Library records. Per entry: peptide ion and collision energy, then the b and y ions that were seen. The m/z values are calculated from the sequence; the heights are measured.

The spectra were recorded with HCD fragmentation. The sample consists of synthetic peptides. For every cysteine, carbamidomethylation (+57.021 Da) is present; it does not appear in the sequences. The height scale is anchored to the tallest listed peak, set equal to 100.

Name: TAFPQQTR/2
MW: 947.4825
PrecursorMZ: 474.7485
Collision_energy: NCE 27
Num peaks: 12
173.092 25 b2
175.119 1 y1
266.646 1 y4 2+
276.167 1 y2
315.172 46 y5 2+
320.160 8 b3
388.706 44 y6 2+
404.225 3 y3
532.284 8 y4
629.337 100 y5
776.405 26 y6
847.442 2 y7

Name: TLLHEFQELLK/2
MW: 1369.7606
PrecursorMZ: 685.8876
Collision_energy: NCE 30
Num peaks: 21
147.113 51 y1
215.139 71 b2
260.197 27 y2
328.223 6 b3
373.281 14 y3
465.282 14 b4
499.751 13 b8 2+
522.280 100 y8 2+
578.822 85 y9 2+
594.325 25 b5
630.382 7 y5
635.364 13 y10 2+
741.393 10 b6
777.451 25 y6
869.452 16 b7
906.493 55 y7
998.494 24 b8
1043.552 43 y8
1111.578 22 b9
1156.636 20 y9
1224.662 12 b10

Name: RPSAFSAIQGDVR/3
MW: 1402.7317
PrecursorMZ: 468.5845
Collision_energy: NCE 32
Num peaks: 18
175.119 21 y1
274.187 100 y2
287.651 1 y5 2+
323.669 3 b6 2+
341.193 1 b3
344.193 1 y6 2+
359.188 4 b7 2+
389.214 4 y3
412.230 12 b4
446.236 32 y4
559.299 10 b5
574.294 65 y5
646.331 24 b6
687.378 18 y6
717.368 83 b7
758.416 3 y7
830.452 14 b8
845.448 1 y8

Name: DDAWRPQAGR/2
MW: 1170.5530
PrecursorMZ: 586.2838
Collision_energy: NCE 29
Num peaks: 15
175.119 6 y1
231.061 5 b2
232.140 1 y2
302.098 4 b3
303.178 1 y3
342.699 1 y6 2+
435.738 1 y7 2+
471.257 100 y8 2+
488.178 1 b4
528.289 24 y5
528.770 58 y9 2+
644.279 7 b5
869.390 2 b7
940.427 2 b8
997.449 5 b9

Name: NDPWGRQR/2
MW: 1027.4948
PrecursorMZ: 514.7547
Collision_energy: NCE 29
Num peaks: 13
175.119 2 y1
230.077 1 b2
258.654 1 y4 2+
303.178 1 y2
327.130 1 b3
351.693 1 y5 2+
400.220 100 y6 2+
457.733 1 y7 2+
516.300 1 y4
702.379 1 y5
726.332 1 b6
799.432 1 y6
854.390 1 b7